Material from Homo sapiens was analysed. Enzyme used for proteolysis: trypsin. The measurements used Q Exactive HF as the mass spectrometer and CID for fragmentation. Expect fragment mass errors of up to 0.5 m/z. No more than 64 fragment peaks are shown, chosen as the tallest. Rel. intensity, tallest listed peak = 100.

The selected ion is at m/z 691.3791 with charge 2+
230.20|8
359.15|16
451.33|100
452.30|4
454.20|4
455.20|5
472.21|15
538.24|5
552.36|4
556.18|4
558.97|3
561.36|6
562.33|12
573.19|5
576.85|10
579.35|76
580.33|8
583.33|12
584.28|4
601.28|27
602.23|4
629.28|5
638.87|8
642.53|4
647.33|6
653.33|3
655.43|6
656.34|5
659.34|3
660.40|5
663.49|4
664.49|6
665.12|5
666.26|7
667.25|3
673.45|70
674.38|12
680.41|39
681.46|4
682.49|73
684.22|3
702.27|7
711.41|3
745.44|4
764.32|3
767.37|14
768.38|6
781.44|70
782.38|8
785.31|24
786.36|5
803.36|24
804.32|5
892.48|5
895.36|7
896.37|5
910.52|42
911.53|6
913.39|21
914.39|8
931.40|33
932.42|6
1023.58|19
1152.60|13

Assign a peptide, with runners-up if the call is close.
TQELETTQK(+304.21)
Conf.: 99%

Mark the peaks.
y1	451.33
y2	579.35
prec-18^2	682.49
y4	781.44
y5	910.52
y3	680.41
b8	931.40
b5	601.28
b7-18	785.31
b7	803.36
b8-18	913.39
y6	1023.58
b3	359.15
b4	472.21
y7	1152.60
b5-18	583.33
y2-17	562.33
y7^2	576.85
y2+i	580.33
y4+i	782.38
b2	230.20
b6	702.27
y2-18	561.36
b8+i	932.42
y5+i	911.53
y5-18	892.48
b7+i	804.32
b4-17	455.20
y3+i	681.46
y1+i	452.30
b4-18	454.20
b5+i	602.23
b6-18	684.22

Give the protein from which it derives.
Kinesin-like protein KIF11 (KIF11, P52732), residues 458 to 466.

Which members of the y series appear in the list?
y1, y2, y3, y4, y5, y6 and y7.

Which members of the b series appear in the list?
b2, b3, b4, b5, b6, b7 and b8.

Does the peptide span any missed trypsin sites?
No missed cleavages.